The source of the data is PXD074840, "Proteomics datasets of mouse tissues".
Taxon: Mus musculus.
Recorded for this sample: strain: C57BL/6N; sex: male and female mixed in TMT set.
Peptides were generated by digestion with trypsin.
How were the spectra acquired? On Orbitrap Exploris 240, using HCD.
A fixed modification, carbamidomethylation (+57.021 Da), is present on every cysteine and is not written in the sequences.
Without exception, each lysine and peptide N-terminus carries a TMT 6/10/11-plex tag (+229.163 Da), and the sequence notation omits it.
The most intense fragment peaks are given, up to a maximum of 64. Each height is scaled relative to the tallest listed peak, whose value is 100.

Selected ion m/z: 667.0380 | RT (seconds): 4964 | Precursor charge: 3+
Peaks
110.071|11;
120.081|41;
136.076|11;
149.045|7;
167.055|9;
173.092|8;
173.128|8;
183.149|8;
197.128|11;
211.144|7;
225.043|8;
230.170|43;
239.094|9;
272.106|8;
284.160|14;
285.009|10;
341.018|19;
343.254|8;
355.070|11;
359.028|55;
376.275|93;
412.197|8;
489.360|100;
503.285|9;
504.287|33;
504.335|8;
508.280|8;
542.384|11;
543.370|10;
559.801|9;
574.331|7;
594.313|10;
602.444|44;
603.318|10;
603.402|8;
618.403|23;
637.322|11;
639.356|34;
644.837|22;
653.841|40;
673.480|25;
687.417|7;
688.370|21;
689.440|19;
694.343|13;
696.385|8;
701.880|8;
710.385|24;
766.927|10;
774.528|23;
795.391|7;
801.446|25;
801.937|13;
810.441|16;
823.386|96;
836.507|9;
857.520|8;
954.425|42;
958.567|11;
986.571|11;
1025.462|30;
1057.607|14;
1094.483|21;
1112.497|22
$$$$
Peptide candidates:
* MFEGEMASLTAILK (prob. 99%)
Mass error: -0.7 ppm | Cleavages seen: 12 of 13 | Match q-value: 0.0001 | Protein match: Ketosamine-3-kinase (Fn3krp, Q8K274) | Residues: 51-64 | Organism: Mus musculus | Neutral mass: 1998.092 Da | Order not fixed by the main ion series: M1-F2
Annotation:
| m/z | ion |
|---|---|
| 120.081 | immonium F |
| 173.092 | TA internal |
| 230.170 | tag ion |
| 376.275 | y1 |
| 489.360 | y2 |
| 508.280 | b2 |
| 602.444 | y3 |
| 637.322 | b3 |
| 673.480 | y4 |
| 694.343 | b4 |
| 774.528 | y5 |
| 795.391 | a5 |
| 823.386 | b5 |
| 954.425 | b6 |
| 1025.462 | b7 |
| 1094.483 | b8-H2O |
| 1112.497 | b8 |